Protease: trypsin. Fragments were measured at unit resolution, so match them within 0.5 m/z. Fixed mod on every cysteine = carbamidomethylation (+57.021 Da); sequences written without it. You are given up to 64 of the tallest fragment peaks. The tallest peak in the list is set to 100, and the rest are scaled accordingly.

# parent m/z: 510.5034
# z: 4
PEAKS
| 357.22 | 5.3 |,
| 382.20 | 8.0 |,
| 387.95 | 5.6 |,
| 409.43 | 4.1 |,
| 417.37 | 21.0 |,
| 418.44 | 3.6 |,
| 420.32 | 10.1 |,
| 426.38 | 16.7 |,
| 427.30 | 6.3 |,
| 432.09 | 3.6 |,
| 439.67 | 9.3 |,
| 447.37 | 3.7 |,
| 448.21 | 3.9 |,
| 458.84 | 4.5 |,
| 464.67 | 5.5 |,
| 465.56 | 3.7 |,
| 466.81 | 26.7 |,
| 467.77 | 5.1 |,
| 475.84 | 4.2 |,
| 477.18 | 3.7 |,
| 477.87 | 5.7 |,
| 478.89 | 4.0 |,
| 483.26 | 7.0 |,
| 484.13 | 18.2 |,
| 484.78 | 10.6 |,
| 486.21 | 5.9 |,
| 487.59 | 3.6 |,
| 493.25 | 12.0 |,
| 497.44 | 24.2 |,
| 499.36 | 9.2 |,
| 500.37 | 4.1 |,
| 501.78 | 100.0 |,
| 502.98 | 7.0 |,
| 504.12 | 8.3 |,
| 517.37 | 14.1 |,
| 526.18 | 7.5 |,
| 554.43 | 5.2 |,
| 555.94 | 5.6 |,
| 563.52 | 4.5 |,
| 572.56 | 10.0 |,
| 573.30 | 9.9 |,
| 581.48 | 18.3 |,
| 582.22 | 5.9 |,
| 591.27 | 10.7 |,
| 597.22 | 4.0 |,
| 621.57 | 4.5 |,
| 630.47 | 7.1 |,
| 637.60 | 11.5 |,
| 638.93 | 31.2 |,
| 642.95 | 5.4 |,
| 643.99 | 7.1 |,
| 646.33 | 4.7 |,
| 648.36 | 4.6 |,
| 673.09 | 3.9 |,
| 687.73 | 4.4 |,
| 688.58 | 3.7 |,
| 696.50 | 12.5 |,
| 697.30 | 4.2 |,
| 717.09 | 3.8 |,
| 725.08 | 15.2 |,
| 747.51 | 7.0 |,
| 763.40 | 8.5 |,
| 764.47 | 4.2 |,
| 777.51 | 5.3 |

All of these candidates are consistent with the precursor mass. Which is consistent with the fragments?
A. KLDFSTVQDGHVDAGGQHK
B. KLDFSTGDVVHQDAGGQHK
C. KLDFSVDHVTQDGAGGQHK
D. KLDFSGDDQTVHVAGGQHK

The answer is D. Per candidate, the matched b and y ions number 10 for A, 9 for B, 9 for C and 23 for D.

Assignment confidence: 99%
Peaks accounted for:
638.93 y12++
466.81 y9++
417.37 y8++
581.48 y11++
426.38 y12+++
725.08 y14++
517.37 y10++
696.50 y13++ or y7
591.27 b5
573.30 b5-H2O
439.67 b8++
763.40 b7
504.12 b4 or b9++
526.18 y5
357.22 b3
648.36 b6
764.47 b7 13C
597.22 y6